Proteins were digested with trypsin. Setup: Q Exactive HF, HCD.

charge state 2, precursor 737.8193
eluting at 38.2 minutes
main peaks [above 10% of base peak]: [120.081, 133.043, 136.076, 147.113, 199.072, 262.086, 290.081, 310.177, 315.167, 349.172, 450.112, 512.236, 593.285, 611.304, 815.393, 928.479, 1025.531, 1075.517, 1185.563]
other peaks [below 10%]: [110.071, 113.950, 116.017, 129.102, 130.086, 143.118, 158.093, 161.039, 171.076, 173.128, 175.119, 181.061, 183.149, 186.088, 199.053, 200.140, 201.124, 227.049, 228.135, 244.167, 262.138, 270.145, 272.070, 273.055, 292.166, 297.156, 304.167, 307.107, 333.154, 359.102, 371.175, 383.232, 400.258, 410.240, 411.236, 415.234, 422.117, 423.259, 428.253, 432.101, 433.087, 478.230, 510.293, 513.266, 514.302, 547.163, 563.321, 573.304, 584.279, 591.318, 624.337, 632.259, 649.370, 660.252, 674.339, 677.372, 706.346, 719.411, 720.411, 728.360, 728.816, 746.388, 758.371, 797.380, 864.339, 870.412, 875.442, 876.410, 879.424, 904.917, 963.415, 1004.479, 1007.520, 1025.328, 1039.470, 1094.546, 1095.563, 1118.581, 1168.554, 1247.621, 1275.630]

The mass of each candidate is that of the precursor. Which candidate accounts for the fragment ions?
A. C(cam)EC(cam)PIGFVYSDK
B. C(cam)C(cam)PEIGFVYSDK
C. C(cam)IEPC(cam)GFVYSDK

Which one? A, C(cam)EC(cam)PIGFVYSDK.

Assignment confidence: confident, 99%
Fragment assignments: y9 (1025.53), b2 (290.08), b3 (450.11), y7 (815.39), a1 (133.04), y10 (1185.56), a2 (262.09), y4 (512.24), y10^2 (593.29), y3 (349.17), y5 (611.30), imm Y (136.08), y1 (147.11), imm F (120.08), y8 (928.48), y1-18 (129.10), a3 (422.12), y9^2 (513.27), y6-17^2 (371.18), y6 (758.37), prec-18^2 (728.82), PIGFV internal (514.30), y2 (262.14), y10-18^2 (584.28), b2-18 (272.07), y1-17 (130.09), b3-18 (432.10), y9-18 (1007.52), PIGF internal (415.23), b5 (660.25), GFV internal (304.17), b7 (864.34), b8 (963.42), y7-18 (797.38), b4 (547.16)